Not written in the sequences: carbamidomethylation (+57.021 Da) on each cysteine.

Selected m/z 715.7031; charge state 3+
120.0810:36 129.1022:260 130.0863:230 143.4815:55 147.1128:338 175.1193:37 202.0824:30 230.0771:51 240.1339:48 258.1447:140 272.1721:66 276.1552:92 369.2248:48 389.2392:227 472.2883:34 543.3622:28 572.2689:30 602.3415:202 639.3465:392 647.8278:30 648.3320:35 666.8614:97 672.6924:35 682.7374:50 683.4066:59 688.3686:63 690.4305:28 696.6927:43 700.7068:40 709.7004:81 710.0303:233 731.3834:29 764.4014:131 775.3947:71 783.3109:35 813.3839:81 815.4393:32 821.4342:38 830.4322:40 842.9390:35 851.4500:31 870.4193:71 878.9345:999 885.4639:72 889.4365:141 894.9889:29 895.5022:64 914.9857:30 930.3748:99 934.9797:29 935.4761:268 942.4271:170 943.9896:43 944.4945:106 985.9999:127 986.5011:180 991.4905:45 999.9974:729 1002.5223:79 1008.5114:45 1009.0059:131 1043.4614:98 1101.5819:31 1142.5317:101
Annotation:
147.1128: y1
276.1552: y2
389.2392: y3
851.4500: y7
602.3415: y10++
666.8614: y11++
731.3834: y12++
639.3465: y16+++
230.0771: b2
813.3839: b7
942.4271: b8
647.8278: b11++
878.9345: b15++
935.4761: b16++
999.9974: b17++
129.1022: y1-H2O
130.0863: y1-NH3
258.1447: y2-H2O
870.4193: b15-NH3++
991.4905: b17-NH3++
202.0824: a2
709.7004: parent-H2O+++
710.0303: parent-NH3+++
120.0810: imm. F
648.3320: b11++ 13C
Interpretation: NDANIREEPVRFLSDLEK (prob. 99%)
Modified residues: none
Molecular formula: C92H149N27O32
Monoisotopic mass: 2144.0862 Da
Mass error: +0.6 ppm
Matched intensity: 67%
Bond coverage: 8 of 17
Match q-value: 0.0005
Neutral mass: 2144.087 Da
Stretches of unproven order: N1-D2, A3-R6, P9-R11, F12-D15

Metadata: Taxon: Caenorhabditis elegans. Sample conditions: treatment: BS3 cross-linking; dose: 0.5 mM BS3; extract: in-gel trypsin digest of cross-linked bands. Enzyme used for proteolysis: trypsin. Instrument of acquisition: Orbitrap Ascend.